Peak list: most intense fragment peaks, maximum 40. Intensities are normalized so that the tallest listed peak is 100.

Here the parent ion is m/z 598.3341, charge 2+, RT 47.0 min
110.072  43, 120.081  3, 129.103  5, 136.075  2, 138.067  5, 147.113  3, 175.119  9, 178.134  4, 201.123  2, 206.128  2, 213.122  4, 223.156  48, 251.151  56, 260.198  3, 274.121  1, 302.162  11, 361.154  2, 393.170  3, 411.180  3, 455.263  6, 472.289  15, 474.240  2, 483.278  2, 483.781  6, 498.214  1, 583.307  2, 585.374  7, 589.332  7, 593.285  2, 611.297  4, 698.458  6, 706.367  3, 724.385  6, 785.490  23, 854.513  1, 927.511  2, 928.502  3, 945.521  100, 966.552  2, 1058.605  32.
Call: HLC[Carbamidomethyl]SLLPSIR - confident
PTMs: carbamidomethylation on C3 | Chemical formula: C52H90N16O14S | Calculated mass: 1194.6543 Da | Precursor mass error: -0.6 ppm | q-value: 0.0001 | Measured neutral mass: 1194.654 Da
Peak labels:
110.072,Imm-H
175.119,y1
201.123,internal SL
223.156,a2
251.151,b2
274.121,internal LC[Carbamidomethyl]
361.154,internal LC[Carbamidomethyl]S
393.170,b3-18
411.180,b3
455.263,y4-17
472.289,y4
474.240,internal LC[Carbamidomethyl]SL
498.214,b4
583.307,a5
585.374,y5
589.332,precursor-18^2
593.285,b5-18
611.297,b5
698.458,y6
706.367,b6-18
724.385,b6
785.490,y7
927.511,y8-18
928.502,y8-17
945.521,y8
1058.605,y9

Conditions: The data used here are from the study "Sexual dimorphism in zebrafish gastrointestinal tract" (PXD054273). The sample under study is from Danio rerio. Sample details: material: gastrointestinal tract. Protease used: trypsin. Instrument: Q Exactive HF; fragmentation: HCD.